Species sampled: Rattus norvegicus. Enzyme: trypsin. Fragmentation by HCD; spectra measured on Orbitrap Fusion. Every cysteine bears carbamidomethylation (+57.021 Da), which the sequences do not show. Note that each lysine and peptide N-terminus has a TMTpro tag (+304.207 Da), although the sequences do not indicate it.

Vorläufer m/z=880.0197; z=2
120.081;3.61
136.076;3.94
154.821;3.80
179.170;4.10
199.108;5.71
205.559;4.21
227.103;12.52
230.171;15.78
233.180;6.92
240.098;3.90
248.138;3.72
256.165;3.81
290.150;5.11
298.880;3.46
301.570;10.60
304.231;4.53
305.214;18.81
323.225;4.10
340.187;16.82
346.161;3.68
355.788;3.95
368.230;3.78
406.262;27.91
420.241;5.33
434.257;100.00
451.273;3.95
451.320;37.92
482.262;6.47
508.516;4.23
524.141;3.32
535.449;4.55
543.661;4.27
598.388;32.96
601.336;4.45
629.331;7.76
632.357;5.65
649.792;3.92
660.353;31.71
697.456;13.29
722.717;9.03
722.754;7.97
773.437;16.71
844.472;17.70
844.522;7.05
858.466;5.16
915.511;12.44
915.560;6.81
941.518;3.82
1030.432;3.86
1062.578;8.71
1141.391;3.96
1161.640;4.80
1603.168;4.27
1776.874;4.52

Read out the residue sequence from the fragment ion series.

For precursor m/z 880.0197 and charge 2+: neutral mass 1758.025 Da.

The y series is read from the C-terminus and starts from water plus a proton (19.018):
y1 451.320: +432.302 = K(+304.21)
y2 598.388: +147.068 = F
y3 697.456: +99.068 = V
y4 844.522: +147.066 = F
y5 915.560: +71.038 = A
Subtract the last y ion from the whole peptide (MH+): 843.47 = residues not identified by this step

b ladder, read from the N-terminal end, beginning with a proton (1.007):
b1 434.257: +433.250 = E with the terminal +304.21
b3 660.353: +226.096 = maybe E + P; order not shown
b4 773.437: +113.084 = L/I
b5 844.472: +71.035 = A
b6 915.511: +71.039 = A
b7 1062.578: +147.067 = F
b8 1161.640: +99.062 = V
MH+ less water exceeds the last b ion by 579.38, corresponding to maybe F + K(+304.21); order not shown

The steps fix E[226.096 Da]LAAFVFK, where a mass stands for residues that they leave open. Mass does not tell L from I, so L stands for either.

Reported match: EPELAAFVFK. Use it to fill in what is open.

226.096 Da is PE, whose residues add up to 226.095.
Peptide mass: 1758.021 Da (calculated).

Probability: 99%
Annotation: 120.081 [immonium F] | 199.108 [int PE-CO] | 227.103 [int PE] | 256.165 [int LAA] | 290.150 [int AAF] | 305.214 [intact tag] | 340.187 [int PEL] | 406.262 [a1] | 434.257 [b1] | 451.320 [y1] | 482.262 [int PELAA] | 598.388 [y2] | 629.331 [int PELAAF] | 632.357 [a3] | 660.353 [b3] | 697.456 [y3] | 773.437 [b4] | 844.472 [b5] | 844.522 [y4] | 915.511 [b6] | 915.560 [y5] | 1062.578 [b7] | 1161.640 [b8]